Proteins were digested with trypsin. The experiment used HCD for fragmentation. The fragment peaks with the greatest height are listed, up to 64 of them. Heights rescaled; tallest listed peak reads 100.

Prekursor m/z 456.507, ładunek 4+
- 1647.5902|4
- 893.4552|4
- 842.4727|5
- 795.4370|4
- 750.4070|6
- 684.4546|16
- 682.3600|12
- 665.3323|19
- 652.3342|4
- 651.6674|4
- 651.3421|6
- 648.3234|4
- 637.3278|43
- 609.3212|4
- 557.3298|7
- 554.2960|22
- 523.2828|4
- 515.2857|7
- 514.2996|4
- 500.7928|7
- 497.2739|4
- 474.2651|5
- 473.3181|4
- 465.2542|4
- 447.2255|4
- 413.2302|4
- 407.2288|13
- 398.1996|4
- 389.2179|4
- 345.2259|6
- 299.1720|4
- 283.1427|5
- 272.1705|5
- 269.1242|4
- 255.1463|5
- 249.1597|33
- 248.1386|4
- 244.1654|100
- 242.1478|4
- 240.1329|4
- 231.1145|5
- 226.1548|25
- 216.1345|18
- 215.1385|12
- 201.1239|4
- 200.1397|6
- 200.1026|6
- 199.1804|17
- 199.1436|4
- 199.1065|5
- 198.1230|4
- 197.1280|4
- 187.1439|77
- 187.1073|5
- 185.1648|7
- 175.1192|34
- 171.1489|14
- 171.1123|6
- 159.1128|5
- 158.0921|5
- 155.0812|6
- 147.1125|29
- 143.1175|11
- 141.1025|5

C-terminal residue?
It is lysine (K).

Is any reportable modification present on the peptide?
No, there is none to report.

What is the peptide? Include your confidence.
SKAQVAKESVLQFYPK
Conf.: secure

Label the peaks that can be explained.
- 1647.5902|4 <unassigned>
- 893.4552|4 <unassigned>
- 842.4727|5 <b8>
- 795.4370|4 <y6>
- 750.4070|6 <unassigned>
- 684.4546|16 <unassigned>
- 682.3600|12 <y5>
- 665.3323|19 <y5-17>
- 652.3342|4 <unassigned>
- 651.6674|4 <unassigned>
- 651.3421|6 <unassigned>
- 648.3234|4 <unassigned>
- 637.3278|43 <unassigned>
- 609.3212|4 <unassigned>
- 557.3298|7 <unassigned>
- 554.2960|22 <y4>
- 523.2828|4 <unassigned>
- 515.2857|7 <unassigned>
- 514.2996|4 <b5>
- 500.7928|7 <unassigned>
- 497.2739|4 <b5-17>
- 474.2651|5 <unassigned>
- 473.3181|4 <unassigned>
- 465.2542|4 <b9(2+)>
- 447.2255|4 <unassigned>
- 413.2302|4 <b8-17(2+)>
- 407.2288|13 <y3>
- 398.1996|4 <b4-17>
- 389.2179|4 <y3-18>
- 345.2259|6 <unassigned>
- 299.1720|4 <internal AQV>
- 283.1427|5 <unassigned>
- 272.1705|5 <unassigned>
- 269.1242|4 <unassigned>
- 255.1463|5 <unassigned>
- 249.1597|33 <unassigned>
- 248.1386|4 <unassigned>
- 244.1654|100 <y2>
- 242.1478|4 <unassigned>
- 240.1329|4 <unassigned>
- 231.1145|5 <unassigned>
- 226.1548|25 <y2-18>
- 216.1345|18 <b2>
- 215.1385|12 <unassigned>
- 201.1239|4 <unassigned>
- 200.1397|6 <unassigned>
- 200.1026|6 <unassigned>
- 199.1804|17 <unassigned>
- 199.1436|4 <unassigned>
- 199.1065|5 <b2-17>
- 198.1230|4 <b2-18>
- 197.1280|4 <unassigned>
- 187.1439|77 <unassigned>
- 187.1073|5 <unassigned>
- 185.1648|7 <unassigned>
- 175.1192|34 <unassigned>
- 171.1489|14 <unassigned>
- 171.1123|6 <unassigned>
- 159.1128|5 <unassigned>
- 158.0921|5 <unassigned>
- 155.0812|6 <unassigned>
- 147.1125|29 <y1>
- 143.1175|11 <unassigned>
- 141.1025|5 <unassigned>

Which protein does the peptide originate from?
SUMO-activating enzyme subunit 2 (UBA2, F7CZK0), residues 81 to 96.